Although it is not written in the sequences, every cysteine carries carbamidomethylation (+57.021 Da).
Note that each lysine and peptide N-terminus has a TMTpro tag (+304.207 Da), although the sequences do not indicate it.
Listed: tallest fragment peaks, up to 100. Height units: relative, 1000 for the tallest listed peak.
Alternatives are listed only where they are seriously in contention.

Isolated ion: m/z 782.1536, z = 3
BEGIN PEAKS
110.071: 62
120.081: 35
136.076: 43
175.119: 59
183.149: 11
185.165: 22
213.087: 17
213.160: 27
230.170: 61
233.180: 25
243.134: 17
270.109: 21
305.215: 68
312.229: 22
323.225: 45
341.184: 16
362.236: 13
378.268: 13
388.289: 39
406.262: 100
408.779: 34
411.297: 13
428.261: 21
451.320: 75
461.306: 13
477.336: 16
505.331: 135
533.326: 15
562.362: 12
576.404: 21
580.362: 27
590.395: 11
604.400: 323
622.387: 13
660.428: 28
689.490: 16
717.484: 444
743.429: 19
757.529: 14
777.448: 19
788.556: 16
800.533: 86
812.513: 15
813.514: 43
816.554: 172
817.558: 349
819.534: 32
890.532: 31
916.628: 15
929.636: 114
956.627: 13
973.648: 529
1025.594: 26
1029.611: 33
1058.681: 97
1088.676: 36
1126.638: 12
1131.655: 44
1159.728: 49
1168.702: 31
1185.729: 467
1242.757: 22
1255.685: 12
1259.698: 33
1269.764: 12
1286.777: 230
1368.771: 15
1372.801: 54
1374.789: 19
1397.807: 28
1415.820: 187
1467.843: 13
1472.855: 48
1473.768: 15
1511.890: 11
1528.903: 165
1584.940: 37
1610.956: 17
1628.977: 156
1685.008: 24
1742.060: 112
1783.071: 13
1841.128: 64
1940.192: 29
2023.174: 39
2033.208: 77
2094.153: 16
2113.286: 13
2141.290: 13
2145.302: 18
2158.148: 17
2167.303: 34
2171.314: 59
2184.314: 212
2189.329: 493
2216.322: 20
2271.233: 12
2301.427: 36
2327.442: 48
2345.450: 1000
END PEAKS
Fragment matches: 175.12 -> y1+ +R, 817.56 -> y4+ +PIK, 916.63 -> y5+ +V, 973.65 -> y6+ +G, 1088.68 -> y7+ +D, 1185.73 -> y8+ +P, 1286.78 -> y9+ +T, 1415.82 -> y10+ +E, 1528.90 -> y11+ +I, 406.26 -> b1+ +T, 505.33 -> b2+ +V, 604.40 -> b3+ +V, 717.48 -> b4+ +I, 816.55 -> b5+ +V, 929.64 -> b6+ +I, 1058.68 -> b7+ +E, 1159.73 -> b8+ +T, 590.40 -> y2-NH3+, 800.53 -> y4-NH3+, 956.63 -> y6-NH3+, 1168.70 -> y8-NH3+, 1397.81 -> y10-H2O+, 1511.89 -> y11-NH3+, 1610.96 -> y12-NH3+, 378.27 -> a1+, 477.34 -> a2+, 576.40 -> a3+, 689.49 -> a4+, 788.56 -> a5+, 185.17 -> int VI-CO, 213.09 -> int PD, 213.16 -> int VI, 243.13 -> int IE, 270.11 -> int PDG, 312.23 -> int VVI, 411.30 -> int VVIV, 305.22 -> intact tag
Putative peptide: TVVIVIETPDGVPIKR
ID confidence: firm, 99%
Lower-ranked matches: -
Backbone bonds with an ion: 13 of 15 | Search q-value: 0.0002 | Protein: Complement C3 (C3, P01026) | Taxon: Rattus norvegicus

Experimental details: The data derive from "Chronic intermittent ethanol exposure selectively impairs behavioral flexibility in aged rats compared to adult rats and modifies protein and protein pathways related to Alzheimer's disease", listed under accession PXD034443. Sample source (organism): Rattus norvegicus. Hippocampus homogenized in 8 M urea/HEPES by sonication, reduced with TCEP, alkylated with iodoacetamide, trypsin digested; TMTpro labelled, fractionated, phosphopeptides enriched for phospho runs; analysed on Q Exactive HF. Sample conditions: material: hippocampus; time: young adult (8 weeks old at start); tmt mix: ethanol gavage and water gavage rats; fraction: 10. Digestion was done with trypsin. Instrument used: Q Exactive HF.